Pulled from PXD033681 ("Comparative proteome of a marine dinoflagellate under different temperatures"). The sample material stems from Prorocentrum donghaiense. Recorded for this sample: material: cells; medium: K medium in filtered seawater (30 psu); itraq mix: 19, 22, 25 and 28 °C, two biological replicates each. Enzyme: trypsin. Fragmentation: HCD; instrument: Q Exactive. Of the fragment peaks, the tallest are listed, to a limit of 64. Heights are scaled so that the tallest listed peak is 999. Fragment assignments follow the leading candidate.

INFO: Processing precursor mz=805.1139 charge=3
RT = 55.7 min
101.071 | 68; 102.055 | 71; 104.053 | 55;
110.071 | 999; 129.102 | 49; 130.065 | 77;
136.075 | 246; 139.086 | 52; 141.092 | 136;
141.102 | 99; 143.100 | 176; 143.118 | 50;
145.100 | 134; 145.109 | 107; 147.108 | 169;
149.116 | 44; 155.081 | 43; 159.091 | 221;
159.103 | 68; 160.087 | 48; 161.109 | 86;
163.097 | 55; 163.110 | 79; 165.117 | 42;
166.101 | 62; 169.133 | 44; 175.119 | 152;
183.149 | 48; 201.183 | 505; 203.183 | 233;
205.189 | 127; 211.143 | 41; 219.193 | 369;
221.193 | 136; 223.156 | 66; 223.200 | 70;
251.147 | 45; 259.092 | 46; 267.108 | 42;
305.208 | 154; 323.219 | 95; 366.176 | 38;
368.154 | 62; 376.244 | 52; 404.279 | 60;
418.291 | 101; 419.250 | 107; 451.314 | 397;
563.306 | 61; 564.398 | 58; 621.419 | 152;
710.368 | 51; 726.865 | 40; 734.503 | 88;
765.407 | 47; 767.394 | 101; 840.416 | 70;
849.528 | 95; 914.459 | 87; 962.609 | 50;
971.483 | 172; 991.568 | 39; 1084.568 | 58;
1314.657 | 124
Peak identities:
- y1, 451.314
- y2, 564.398
- y3, 621.419
- y4, 734.503
- y5, 849.528
- y6, 962.609
- b1, 419.250
- b3, 563.306
- b4, 710.368
- b5, 767.394
- b6, 914.459
- b7, 971.483
- b8, 1084.568
- b10, 1314.657
- b13(2+), 840.416
- internal-HID, 366.176
- internal-TEH, 368.154
- Imm-E, 102.055
- Imm-H, 110.071
Peptide: [+304.2054]-NGSFGFGITEHIDLGIK[+304.2054], probability 0.99
PTMs: an iTRAQ 8-plex tag on the N-terminus and an iTRAQ 8-plex tag on K17 | Matched intensity: 38% | Bond coverage: 14 of 16 | Observed mass: 2412.320 Da | Order not shown by the fragments: G2-S3, T9-E10